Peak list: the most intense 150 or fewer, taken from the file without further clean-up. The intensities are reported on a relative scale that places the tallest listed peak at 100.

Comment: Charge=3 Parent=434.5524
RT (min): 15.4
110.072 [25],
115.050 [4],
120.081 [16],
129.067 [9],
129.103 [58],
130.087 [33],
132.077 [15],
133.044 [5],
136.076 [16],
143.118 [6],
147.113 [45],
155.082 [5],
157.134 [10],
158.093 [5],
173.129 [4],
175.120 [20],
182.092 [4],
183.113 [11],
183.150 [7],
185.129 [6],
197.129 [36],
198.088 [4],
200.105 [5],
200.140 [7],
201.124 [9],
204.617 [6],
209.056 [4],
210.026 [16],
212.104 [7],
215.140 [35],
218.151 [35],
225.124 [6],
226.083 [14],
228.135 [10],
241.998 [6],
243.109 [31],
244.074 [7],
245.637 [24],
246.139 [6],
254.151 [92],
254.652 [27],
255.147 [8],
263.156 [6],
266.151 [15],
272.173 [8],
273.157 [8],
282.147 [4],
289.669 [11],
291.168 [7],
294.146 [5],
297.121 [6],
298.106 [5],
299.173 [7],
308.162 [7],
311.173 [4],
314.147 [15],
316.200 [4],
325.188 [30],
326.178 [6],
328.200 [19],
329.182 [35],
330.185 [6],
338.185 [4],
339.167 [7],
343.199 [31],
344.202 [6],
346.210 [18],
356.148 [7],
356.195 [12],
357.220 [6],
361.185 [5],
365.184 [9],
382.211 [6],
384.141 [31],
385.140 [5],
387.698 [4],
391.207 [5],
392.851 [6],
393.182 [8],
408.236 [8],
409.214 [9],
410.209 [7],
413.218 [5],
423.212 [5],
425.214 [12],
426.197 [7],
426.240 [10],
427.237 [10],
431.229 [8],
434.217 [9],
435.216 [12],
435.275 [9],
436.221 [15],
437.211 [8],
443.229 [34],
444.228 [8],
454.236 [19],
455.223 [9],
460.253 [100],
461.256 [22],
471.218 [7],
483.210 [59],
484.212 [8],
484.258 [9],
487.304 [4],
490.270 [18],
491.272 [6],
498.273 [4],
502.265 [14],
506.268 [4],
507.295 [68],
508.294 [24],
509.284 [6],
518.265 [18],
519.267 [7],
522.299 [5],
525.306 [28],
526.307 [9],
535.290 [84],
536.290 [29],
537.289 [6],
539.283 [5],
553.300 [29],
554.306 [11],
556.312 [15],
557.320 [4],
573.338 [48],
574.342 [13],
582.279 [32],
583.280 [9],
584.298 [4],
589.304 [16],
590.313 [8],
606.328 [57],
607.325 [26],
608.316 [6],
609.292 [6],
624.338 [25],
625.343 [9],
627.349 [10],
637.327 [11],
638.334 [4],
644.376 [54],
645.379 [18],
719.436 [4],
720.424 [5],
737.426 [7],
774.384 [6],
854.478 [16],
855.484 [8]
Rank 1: unassigned
Precursor neutral mass: 1300.635 Da

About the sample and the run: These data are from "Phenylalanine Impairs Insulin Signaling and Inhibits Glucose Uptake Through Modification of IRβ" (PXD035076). Organism(s): Homo sapiens. Digest: trypsin. Measured on Orbitrap Fusion Lumos (HCD).